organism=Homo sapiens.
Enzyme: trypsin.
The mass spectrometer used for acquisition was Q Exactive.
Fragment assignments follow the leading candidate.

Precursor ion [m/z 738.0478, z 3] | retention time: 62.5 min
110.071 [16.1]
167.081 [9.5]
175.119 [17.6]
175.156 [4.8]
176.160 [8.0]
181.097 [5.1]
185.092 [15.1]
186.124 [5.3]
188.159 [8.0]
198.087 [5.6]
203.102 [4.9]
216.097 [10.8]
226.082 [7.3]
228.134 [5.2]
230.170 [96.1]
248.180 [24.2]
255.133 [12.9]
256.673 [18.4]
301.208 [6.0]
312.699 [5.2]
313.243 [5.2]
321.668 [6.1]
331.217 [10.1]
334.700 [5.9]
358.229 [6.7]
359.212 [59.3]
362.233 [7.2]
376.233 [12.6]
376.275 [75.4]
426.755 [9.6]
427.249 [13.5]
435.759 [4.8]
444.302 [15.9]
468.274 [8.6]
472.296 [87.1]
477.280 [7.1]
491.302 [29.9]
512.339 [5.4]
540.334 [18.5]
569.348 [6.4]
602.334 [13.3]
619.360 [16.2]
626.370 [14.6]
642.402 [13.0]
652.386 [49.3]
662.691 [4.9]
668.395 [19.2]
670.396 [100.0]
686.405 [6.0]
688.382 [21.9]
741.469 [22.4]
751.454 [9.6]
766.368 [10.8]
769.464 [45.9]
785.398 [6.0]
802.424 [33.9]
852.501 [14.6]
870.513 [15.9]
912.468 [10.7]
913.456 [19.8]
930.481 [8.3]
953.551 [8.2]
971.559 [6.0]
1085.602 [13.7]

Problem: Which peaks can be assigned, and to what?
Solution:
- y(1) +K(tmt), 376.275
- y(2) +D, 491.302
- y(3) +Q, 619.360
- b(1) +(tmt)-E, 359.212
- b(2) +L, 472.296
- b(3) +P, 569.348
- b(4) +T, 670.396
- b(5) +V, 769.464
- b(6) +T, 870.513
- b(7) +T, 971.559
- b(8) +N, 1085.602
- y(3)-NH3, 602.334
- y(4)-H3PO4, 688.382
- y(5)-H3PO4, 802.424
- y(6)-H3PO4, 930.481
- b(4)-H2O, 652.386
- b(5)-H2O, 751.454
- b(6)-H2O, 852.501
- b(7)-H2O, 953.551
- a(1), 331.217
- a(2), 444.302
- a(4), 642.402
- a(5), 741.469
- TT-H2O internal, 185.092
- TN-H2O internal, 198.087
- TT internal, 203.102
- TN internal, 216.097
- VQ internal, 228.134
- intact tag, 230.170

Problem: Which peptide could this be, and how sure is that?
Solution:
#1 (tmt)-ELPTVTTNVQNS(ph)QDK(tmt), 0.99